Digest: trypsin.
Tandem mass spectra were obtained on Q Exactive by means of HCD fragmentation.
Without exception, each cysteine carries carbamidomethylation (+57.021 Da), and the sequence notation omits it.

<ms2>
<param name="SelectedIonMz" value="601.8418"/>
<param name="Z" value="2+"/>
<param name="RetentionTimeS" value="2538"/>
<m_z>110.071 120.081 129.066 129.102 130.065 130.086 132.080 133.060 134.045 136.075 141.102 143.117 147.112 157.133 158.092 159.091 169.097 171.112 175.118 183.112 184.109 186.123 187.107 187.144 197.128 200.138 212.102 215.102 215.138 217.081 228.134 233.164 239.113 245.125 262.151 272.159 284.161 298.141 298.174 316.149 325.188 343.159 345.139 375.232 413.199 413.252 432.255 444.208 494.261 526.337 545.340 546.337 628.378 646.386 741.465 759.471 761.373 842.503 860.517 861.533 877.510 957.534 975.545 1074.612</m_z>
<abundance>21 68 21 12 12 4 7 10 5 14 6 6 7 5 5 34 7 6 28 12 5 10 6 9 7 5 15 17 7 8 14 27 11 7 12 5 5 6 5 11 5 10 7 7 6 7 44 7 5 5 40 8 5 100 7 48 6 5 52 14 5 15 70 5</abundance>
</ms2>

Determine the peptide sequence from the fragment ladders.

Given a precursor m/z of 601.8418 and a charge of 2+, the neutral mass equals 1201.669 Da.

y series (read from the C-terminus; start 19.018, water plus a proton):
y1 175.118: +156.100 = R
y2 262.151: +87.033 = S
y3 375.232: +113.081 = L/I
y4 432.255: +57.023 = G
y5 545.340: +113.085 = L/I
y6 646.386: +101.046 = T
y7 759.471: +113.085 = L/I
y8 860.517: +101.046 = T
y9 975.545: +115.028 = D
y10 1074.612: +99.067 = V
The whole peptide (MH+) lies 128.06 above the last y ion, matching a gap that fits Q, or A + G (order open)

b ladder (N-terminus first), start = proton (1.007):
b ion 129.066: +128.059 = a gap that fits Q, or A + G (order open)
b ion 228.134: +99.068 = V
b ion 343.159: +115.025 = D
b ion 444.208: +101.049 = T

These steps get as far as [128.059]VDTLTLGLSR, leaving the gaps open. L is written for L/I.

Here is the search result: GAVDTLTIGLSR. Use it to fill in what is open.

128.059: GA, 128.059 by calculation
Peptide mass: 1201.667 Da (calculated).

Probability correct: 99%
Fragment matches:
- y6, 646.386
- y9, 975.545
- y8, 860.517
- y7, 759.471
- y4, 432.255
- y5, 545.340
- y1, 175.118
- b2, 129.066
- internal VD, 215.102
- y9-H2O, 957.534
- b3, 228.134
- y2, 262.151
- internal VDT, 316.149
- b4, 343.159
- internal TL-CO, 187.144
- internal DT, 217.081
- y3, 375.232
- b5, 444.208
- internal TL-H2O, 197.128
- y7-H2O, 741.465
- y2-NH3, 245.125
- internal TL, 215.138
- internal VD-CO, 187.107
- internal AV-CO, 143.117
- internal AV, 171.112
- internal VDT-H2O, 298.141
- y1-NH3, 158.092
- y10, 1074.612
- a3, 200.138
- y8-H2O, 842.503
- internal TIG, 272.159
- y6-H2O, 628.378